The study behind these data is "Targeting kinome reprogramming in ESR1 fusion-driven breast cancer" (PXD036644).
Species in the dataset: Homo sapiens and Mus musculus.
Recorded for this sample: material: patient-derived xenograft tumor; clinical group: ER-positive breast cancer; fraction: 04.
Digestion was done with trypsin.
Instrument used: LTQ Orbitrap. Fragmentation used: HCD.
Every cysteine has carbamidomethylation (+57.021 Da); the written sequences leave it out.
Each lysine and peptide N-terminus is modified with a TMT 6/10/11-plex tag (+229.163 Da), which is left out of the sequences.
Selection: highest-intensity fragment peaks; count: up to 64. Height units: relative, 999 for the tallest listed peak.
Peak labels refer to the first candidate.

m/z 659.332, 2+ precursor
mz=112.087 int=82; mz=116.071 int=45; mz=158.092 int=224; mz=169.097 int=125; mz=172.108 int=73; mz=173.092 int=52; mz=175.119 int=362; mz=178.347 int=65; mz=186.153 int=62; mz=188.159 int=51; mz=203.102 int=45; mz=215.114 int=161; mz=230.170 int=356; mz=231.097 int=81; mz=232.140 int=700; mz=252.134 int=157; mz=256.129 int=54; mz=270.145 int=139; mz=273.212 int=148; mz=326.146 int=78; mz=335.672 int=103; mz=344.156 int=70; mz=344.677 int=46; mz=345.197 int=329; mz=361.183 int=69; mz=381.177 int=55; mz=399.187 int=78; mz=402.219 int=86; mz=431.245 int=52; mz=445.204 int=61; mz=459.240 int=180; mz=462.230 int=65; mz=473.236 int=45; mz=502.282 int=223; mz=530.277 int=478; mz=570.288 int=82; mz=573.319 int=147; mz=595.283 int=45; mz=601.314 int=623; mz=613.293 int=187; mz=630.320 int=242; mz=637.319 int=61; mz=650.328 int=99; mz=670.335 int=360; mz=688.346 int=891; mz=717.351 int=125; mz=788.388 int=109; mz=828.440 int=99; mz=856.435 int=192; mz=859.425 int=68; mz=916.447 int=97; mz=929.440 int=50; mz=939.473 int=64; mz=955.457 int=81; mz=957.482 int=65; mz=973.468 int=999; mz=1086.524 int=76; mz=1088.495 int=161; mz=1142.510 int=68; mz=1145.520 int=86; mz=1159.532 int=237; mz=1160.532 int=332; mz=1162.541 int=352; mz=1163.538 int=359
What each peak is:
973.468 → y11
688.346 → b6
232.140 → y2
601.314 → b5
530.277 → b4
175.119 → y1
670.335 → b6-H2O
230.170 → tag ion
345.197 → b1
630.320 → y6
158.092 → y1-NH3
502.282 → a4
856.435 → b8
613.293 → y6-NH3
459.240 → b3
215.114 → y2-NH3
252.134 → int(PAT-H2O)
573.319 → a5
270.145 → int(PAT)
169.097 → int(PA)
717.351 → y7
788.388 → y8
650.328 → parent-H2O^2
828.440 → a8
916.447 → y10
402.219 → b2
112.087 → imm R-NH3
955.457 → y11-H2O
231.097 → int(TE)
399.187 → int(PATE)
1086.524 → b10
344.156 → y3-NH3
361.183 → y3
859.425 → y9
462.230 → y4
957.482 → b9
939.473 → b9-H2O
445.204 → y4-NH3
256.129 → int(ASP)
431.245 → a3
173.092 → int(AT)
203.102 → int(TE-CO)
Top hit: DGGAASPATEGR
Assignment confidence: 0.99
Modifications: only the fixed ones; Explained intensity: 77%; Backbone bonds with an ion: 10 of 11; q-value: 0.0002; Observed mass: 1316.649 Da